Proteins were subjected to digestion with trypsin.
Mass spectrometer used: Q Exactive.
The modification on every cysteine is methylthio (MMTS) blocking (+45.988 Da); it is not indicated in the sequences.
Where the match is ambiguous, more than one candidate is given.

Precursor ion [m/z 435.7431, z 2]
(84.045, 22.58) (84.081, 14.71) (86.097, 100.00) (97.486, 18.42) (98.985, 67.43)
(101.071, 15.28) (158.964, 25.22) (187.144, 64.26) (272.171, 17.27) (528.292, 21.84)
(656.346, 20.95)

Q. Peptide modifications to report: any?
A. No modifications to list.

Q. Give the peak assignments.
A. {"272.171": "y2", "528.292": "y4", "656.346": "y5", "187.144": "a2", "84.045": "immonium Q-NH3", "86.097": "immonium L/I", "101.071": "immonium Q"}

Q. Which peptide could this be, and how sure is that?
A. ITQQQPR, confident, 99%

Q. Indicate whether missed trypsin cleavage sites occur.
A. No, none.

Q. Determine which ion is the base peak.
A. The ion at m/z 86.097 is immonium L/I, corresponding to the immonium ion of leucine or isoleucine.

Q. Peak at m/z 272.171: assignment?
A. The ion observed at m/z 272.171 is y2. It represents the last 2 residues (PR), charge 1+.

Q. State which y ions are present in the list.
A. y2, y4 and y5.